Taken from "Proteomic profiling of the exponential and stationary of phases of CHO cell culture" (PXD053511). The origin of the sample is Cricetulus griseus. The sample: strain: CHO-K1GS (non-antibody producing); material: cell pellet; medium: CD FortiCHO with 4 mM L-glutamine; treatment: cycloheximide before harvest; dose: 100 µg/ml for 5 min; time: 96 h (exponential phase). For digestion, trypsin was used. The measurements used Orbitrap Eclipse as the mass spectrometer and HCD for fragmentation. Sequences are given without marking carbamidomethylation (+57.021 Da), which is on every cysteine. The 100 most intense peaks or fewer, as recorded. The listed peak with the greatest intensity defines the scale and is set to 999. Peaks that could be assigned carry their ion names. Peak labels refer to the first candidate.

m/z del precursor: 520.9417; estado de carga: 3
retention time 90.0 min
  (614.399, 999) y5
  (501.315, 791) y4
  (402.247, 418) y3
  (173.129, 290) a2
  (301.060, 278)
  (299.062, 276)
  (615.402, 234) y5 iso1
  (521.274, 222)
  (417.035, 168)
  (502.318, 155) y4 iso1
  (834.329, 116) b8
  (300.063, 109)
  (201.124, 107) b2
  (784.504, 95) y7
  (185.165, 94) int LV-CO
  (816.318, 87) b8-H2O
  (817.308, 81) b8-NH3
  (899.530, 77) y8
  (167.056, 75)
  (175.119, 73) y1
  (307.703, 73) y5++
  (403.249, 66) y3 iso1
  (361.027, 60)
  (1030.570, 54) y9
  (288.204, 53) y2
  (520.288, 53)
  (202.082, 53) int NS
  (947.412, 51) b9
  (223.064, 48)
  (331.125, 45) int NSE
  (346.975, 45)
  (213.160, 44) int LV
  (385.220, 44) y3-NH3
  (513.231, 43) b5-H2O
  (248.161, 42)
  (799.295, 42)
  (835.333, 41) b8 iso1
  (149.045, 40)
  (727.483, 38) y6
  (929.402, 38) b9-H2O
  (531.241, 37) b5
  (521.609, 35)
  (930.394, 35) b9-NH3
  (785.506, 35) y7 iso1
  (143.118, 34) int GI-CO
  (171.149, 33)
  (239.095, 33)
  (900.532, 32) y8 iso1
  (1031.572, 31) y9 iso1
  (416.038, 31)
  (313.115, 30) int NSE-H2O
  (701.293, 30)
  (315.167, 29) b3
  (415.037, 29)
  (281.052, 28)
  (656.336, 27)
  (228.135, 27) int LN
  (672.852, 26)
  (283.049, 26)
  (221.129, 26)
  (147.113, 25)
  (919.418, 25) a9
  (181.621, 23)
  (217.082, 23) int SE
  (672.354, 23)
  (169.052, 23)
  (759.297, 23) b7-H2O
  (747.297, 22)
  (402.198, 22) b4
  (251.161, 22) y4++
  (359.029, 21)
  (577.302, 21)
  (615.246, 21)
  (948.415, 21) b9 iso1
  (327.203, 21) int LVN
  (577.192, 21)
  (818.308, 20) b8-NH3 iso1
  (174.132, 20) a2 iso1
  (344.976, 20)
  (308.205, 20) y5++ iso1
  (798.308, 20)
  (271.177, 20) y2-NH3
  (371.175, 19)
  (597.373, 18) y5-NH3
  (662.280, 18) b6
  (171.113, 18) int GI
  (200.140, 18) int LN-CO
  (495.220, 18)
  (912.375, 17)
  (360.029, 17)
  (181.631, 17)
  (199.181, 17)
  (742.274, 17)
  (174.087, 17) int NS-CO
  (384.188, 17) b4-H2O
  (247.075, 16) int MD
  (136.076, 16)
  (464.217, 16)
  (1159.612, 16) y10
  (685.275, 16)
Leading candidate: SLNSEMDGILVNLR
ID confidence: confident
Mods: none
Calculated mass: 1559.7977 Da
Precursor mass error: +3.5 ppm
Explained intensity: 69%
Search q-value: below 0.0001
Protein match: Trifunctional enzyme subunit alpha, mitochondrial (Hadha, G3GXQ3)
Precursor neutral mass: 1559.803 Da
Order not fixed by the main ion series: S1-L2